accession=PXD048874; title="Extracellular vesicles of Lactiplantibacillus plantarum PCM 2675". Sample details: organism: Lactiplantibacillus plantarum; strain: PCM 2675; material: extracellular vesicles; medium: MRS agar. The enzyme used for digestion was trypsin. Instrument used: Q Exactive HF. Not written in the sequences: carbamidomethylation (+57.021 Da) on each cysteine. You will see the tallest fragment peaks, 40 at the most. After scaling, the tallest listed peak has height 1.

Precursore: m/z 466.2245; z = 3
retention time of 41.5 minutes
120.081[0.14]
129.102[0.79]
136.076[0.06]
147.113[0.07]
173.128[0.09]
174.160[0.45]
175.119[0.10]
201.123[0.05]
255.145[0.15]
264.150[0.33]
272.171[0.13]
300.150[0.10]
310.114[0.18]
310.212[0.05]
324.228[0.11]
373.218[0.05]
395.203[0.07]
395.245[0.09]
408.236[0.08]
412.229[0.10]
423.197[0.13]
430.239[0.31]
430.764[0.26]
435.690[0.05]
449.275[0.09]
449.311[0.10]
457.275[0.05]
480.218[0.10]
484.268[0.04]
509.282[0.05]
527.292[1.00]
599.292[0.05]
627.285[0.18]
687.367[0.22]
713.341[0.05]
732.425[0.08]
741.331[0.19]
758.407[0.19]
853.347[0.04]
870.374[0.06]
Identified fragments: {"120.081": "Imm-F", "175.119": "y1", "255.145": "y2-NH3", "264.150": "y5^2+", "272.171": "y2", "310.114": "b3", "373.218": "y3", "395.203": "a4", "412.229": "y4-H2O", "423.197": "b4", "430.239": "y4", "435.690": "b8^2+", "480.218": "b5", "509.282": "y5-H2O", "527.292": "y5", "599.292": "a6", "627.285": "b6", "741.331": "b7", "853.347": "b8-NH3", "870.374": "b8"}
Leading candidate: N(+0.98)GHIGFNEPGTPR
Confidence: almost certain
Next best: n/a
Modifications: deamidation on N1; Matched intensity: 53%; Bond coverage: 10 of 12; Precursor neutral mass: 1395.652 Da; Stretches of unproven order: N1-H3